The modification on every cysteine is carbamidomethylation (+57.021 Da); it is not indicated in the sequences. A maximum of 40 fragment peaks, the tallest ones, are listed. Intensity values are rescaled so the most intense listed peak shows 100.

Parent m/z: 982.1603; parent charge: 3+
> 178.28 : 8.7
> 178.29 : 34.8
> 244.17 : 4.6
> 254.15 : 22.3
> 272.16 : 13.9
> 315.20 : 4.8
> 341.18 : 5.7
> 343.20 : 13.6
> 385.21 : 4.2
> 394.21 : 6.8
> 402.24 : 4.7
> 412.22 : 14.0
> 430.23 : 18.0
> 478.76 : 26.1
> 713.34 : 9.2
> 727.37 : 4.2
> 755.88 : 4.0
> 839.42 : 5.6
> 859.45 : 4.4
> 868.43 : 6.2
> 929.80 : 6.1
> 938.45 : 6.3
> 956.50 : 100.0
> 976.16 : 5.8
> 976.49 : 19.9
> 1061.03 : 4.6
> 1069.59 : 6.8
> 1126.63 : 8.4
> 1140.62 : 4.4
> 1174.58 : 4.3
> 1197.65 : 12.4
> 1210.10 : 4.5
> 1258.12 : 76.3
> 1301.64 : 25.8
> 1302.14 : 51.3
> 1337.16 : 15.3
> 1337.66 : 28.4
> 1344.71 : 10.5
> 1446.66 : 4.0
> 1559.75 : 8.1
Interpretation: ASLASPAEVDELTGCVFGAIPPFSFHPK
Est. probability: 90%
PTMs: only the fixed ones
Molecular formula: C135H202N32O40S
Calculated monoisotopic mass: 2943.4477 Da
Matched intensity: 80%
Protein: Multifunctional Ser/Thr-tRNA deacylase ProXp-y (proXp-y, P64484)
Order not fixed by the main ion series: A1-L3, P6-E8, V9-V16, P22-H26, P27-K28
Explained peaks:
| m/z | ion |
|---|---|
| 244.17 | y2 |
| 254.15 | b3-H2O |
| 272.16 | b3 |
| 315.20 | a4 |
| 343.20 | b4 |
| 402.24 | a5 |
| 412.22 | b5-H2O |
| 430.23 | b5 |
| 478.76 | y8 2+ |
| 713.34 | PPFSFH internal |
| 727.37 | b8 |
| 859.45 | y7 |
| 956.50 | y8 |
| 976.16 | parent-H2O 3+ |
| 976.49 | parent-NH3 3+ |
| 1069.59 | y9 |
| 1140.62 | y10 |
| 1197.65 | y11 |
| 1258.12 | y23 2+ |
| 1301.64 | y24 2+ |
| 1302.14 | y24 2+ M+1 |
| 1337.16 | y25 2+ |
| 1337.66 | y25 2+ M+1 |
| 1344.71 | y12 |

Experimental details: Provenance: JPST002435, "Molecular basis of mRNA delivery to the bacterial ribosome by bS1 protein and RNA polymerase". Species of origin: Escherichia coli. Sample conditions: fraction: peptide SEC fraction 6. The sample was digested using trypsin. Tandem mass spectra were obtained on Orbitrap Fusion Lumos by means of HCD fragmentation.